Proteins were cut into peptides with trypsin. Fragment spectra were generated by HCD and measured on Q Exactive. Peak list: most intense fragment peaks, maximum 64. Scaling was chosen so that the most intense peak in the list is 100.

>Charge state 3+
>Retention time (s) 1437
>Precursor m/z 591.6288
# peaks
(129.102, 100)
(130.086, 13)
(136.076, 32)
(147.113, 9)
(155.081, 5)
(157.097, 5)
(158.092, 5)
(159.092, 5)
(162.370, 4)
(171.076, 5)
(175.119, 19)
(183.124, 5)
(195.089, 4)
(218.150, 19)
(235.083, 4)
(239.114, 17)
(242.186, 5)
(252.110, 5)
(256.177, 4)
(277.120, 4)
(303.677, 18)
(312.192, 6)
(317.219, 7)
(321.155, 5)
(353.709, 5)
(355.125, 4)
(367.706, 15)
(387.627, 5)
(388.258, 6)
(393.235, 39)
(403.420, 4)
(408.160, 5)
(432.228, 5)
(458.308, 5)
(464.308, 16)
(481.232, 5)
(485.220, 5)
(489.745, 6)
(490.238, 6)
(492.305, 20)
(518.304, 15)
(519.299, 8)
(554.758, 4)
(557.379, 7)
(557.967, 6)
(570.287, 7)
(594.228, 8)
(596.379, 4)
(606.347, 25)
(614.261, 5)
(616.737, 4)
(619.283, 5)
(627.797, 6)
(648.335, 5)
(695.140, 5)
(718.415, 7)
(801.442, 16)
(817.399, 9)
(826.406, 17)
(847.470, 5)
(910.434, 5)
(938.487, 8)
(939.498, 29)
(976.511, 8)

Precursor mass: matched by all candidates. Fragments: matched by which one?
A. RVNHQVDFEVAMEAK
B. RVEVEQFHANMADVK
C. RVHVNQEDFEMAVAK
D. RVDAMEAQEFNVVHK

Candidate C. b and y ions that find a matching peak: 5 for A, 2 for B, 16 for C and 2 for D.

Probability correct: 99%
Peak assignments:
  129.102 y1-H2O+
  130.086 y1-NH3+
  147.113 y1+
  218.150 y2+
  256.177 b2+
  303.677 b5++
  317.219 y3+
  367.706 b6++
  388.258 y4+
  393.235 b3+
  408.160 internal FEM
  432.228 b7++
  464.308 a4+
  481.232 b8-NH3++
  489.745 b8++
  492.305 b4+
  519.299 y5+
  554.758 b9-NH3++
  606.347 b5+
  619.283 b10-NH3++
  627.797 b10++
  648.335 y6+
  910.434 y8+